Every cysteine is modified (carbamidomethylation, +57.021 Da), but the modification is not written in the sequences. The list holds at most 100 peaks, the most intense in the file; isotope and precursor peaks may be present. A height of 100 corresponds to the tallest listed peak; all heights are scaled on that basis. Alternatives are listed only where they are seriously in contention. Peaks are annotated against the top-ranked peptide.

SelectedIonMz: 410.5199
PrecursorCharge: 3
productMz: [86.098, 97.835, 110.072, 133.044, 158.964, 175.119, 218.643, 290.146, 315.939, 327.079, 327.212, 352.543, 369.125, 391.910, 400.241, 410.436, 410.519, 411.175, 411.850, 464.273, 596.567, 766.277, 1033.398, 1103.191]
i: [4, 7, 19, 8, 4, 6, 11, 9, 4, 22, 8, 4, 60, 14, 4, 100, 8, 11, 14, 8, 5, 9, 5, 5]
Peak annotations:
* 86.10 = immonium L/I
* 110.07 = immonium H
* 133.04 = immonium C(cam)
* 175.12 = y1
* 290.15 = y2
* 327.21 = b3
* 410.52 = precursor+++
* 464.27 = b4
* 766.28 = y6
Call: RGLHCNSDDR
ID confidence: probable
Runners-up: none
Chemical formula: C46H76N20O18S
Theoretical neutral mass: 1228.5367 Da
Share of listed intensity explained: 22%
Bonds covered: 4 of 9
Protein's organism: Pseudomonas aeruginosa

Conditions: Sampled organism(s): Pseudomonas aeruginosa BWHPSA046. Sample conditions: strain: PAO1; material: total cell lysate; extract: streptavidin enrichment of desthiobiotin-clicked proteins. Proteins were subjected to digestion with trypsin. Instrument | Q Exactive Plus. Fragment peaks have been charge-reduced to 1+ wherever their charge could be determined.